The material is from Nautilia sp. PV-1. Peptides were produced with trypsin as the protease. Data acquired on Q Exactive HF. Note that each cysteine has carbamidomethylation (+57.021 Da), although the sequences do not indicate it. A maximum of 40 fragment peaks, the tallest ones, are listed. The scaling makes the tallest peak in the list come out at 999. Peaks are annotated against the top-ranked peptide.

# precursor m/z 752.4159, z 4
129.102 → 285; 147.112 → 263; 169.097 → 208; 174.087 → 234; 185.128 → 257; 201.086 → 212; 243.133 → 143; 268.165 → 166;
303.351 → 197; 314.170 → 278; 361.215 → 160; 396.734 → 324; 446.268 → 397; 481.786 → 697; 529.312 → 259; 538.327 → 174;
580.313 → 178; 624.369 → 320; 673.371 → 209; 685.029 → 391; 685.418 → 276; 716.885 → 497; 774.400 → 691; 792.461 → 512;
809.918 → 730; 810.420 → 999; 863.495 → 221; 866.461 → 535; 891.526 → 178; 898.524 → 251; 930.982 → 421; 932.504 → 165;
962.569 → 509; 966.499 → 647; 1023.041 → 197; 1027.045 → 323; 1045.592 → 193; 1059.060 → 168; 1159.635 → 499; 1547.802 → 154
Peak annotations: y1-H2O at 129.102, y1 at 147.112, int. PA at 169.097, int. AL at 185.128, int. AE at 201.086, int. EL at 243.133, b5-H2O²⁺ at 268.165, int. LAE at 314.170, b7²⁺ at 361.215, b8²⁺ at 396.734, b9²⁺ at 446.268, b10²⁺ at 481.786, y4 at 529.312, b11²⁺ at 538.327, b6 at 624.369, y11²⁺ at 673.371, y5 at 685.418, y12²⁺ at 716.885, y13²⁺ at 774.400, b8 at 792.461, y14²⁺ at 809.918, y14²⁺ M+1 at 810.420, y15²⁺ at 866.461, b9 at 891.526, y7 at 898.524, y16²⁺ at 930.982, b10 at 962.569, y17²⁺ at 966.499, y18²⁺ at 1023.041, y8 at 1045.592, y9 at 1159.635, y13 at 1547.802
Interpretation: VLKDPAPAVALAELADSSVNFNVRPWVK [near certain]
PTMs: none; Monoisotopic mass: 3005.6338 Da; Precursor error: +0.2 ppm; Share of listed intensity explained: 86%; Neutral mass: 3005.634 Da; Residues whose order the peaks leave open: V1-A6, S18-V19, N22-V23, P25-V27